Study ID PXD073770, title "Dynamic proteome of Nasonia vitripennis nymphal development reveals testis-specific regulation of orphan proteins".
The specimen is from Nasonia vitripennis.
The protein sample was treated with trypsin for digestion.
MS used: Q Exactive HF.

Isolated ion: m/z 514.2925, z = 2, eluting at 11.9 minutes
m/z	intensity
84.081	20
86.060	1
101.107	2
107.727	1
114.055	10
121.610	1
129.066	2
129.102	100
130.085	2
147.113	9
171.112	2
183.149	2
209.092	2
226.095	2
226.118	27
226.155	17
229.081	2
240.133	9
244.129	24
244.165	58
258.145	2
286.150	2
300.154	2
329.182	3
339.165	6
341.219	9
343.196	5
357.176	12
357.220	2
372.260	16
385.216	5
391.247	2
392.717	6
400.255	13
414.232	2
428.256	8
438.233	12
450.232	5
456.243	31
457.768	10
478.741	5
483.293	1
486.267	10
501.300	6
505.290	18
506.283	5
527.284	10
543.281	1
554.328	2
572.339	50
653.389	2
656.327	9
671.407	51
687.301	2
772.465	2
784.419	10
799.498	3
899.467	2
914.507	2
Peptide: (ac)-ADKVAEKPK (99%)
Mods: acetylation on the N-terminus
Chemical formula: C45H78N12O15
Intensity explained: 85%
Bonds covered: 8 of 8
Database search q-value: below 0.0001
Protein's organism: Nasonia vitripennis
Precursor neutral mass: 1026.570 Da
Fragment annotation:
mz,ion
84.081,immonium K-NH3
86.060,a1
101.107,immonium K
114.055,b1
129.102,y1-H2O
130.085,y1-NH3
147.113,y1
171.112,internal VA
226.155,y2-H2O
229.081,b2
240.133,internal EK-H2O
244.129,internal DK
244.165,y2
258.145,internal EK
300.154,internal VAE
329.182,a3
339.165,b3-H2O
343.196,internal DKV
357.176,b3
372.260,y3
391.247,y7-H2O^2
392.717,b7^2
400.255,y7^2
414.232,internal DKVA
438.233,b4-H2O
456.243,b4
457.768,y8^2
483.293,y4-H2O
501.300,y4
505.290,p-H2O^2
527.284,b5
554.328,y5-H2O
572.339,y5
653.389,y6-H2O
656.327,b6
671.407,y6
784.419,b7
799.498,y7